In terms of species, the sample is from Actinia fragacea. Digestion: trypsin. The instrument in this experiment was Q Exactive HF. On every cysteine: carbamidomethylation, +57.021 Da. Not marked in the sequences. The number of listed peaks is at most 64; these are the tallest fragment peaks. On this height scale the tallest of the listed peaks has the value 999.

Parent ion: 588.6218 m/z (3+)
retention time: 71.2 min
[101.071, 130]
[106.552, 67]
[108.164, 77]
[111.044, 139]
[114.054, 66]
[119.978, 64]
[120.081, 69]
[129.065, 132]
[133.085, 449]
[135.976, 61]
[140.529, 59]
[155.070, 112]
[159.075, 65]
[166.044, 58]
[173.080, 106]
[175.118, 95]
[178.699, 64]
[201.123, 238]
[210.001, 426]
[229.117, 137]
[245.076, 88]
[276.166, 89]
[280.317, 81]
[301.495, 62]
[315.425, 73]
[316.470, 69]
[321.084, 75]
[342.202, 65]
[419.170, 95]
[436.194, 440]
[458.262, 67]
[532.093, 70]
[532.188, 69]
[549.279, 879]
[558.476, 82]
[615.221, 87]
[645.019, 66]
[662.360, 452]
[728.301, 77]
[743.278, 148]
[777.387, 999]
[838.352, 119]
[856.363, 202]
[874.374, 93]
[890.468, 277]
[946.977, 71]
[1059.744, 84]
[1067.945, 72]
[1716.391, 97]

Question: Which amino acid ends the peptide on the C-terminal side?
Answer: Arginine (R)

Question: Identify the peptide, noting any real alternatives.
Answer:
* GAGTDEETLIDILCTR [99%]

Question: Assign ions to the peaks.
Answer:
101.071 → a2
129.065 → b2
159.075 → int GT
175.118 → y1
201.123 → int ID-CO
229.117 → int ID
245.076 → int DE
276.166 → y2
342.202 → int LID
419.170 → y3-NH3
436.194 → y3
549.279 → y4
662.360 → y5
743.278 → b8-H2O
777.387 → y6
856.363 → b9-H2O
874.374 → b9
890.468 → y7

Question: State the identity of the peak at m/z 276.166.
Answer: The peak at m/z 276.166 is y2: the last 2 residues (TR), charge 1+.

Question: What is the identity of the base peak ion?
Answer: m/z 777.387 is identified as y6, representing the last 6 residues (DILCTR), charge 1+.

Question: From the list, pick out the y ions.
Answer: y1, y2, y3, y4, y5, y6 and y7.